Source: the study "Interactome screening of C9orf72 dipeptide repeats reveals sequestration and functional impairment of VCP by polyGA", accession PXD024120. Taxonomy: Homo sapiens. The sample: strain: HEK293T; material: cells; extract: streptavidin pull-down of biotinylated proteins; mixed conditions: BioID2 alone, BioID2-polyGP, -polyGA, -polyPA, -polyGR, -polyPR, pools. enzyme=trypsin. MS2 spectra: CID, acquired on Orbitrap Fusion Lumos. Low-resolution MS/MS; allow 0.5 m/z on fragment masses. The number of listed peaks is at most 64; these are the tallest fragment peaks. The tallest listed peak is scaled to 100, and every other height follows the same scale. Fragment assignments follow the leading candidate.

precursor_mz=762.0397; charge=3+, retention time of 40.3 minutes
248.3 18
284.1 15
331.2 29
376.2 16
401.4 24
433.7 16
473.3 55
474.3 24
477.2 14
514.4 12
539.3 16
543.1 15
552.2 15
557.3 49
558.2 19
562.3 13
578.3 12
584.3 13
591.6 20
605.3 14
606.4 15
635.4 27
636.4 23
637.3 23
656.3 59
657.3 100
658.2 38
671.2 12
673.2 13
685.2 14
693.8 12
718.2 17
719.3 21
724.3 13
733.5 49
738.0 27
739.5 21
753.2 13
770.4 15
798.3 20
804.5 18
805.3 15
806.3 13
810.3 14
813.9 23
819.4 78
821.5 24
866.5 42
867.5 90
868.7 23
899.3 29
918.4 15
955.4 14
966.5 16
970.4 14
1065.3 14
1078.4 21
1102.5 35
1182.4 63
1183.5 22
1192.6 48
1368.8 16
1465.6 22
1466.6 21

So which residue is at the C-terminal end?
R = arginine.

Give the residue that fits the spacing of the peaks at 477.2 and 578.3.
The interval measures 101.1 and matches threonine (T), residue mass 101.0.

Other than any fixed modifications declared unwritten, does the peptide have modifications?
Yes. Reportable: a TMT 6/10/11-plex tag on K6.

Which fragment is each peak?
y5 = 477.2, y6 +T = 578.3, y7 +G = 635.4, y8 +Y = 798.3, y9 +T = 899.3, y10 +A = 970.4, y12 +PD = 1182.4, y14 +PW = 1465.6, y14(2+) = 733.5, y16(2+) +SK[+229.1629] = 955.4, b6 = 819.4, b8 +PW = 1102.5, b11(2+) +PDA = 693.8, y14-H2O(2+) = 724.3, y12 M+1 = 1183.5, y14 M+1 = 1466.6

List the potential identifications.
ASESSK[+229.1629]PWPDATYGTGSASR
Certainty: near certain, 99%

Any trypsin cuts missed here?
It has none.

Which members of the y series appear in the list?
y5, y6, y7, y8, y9, y10, y12, y14 and y16.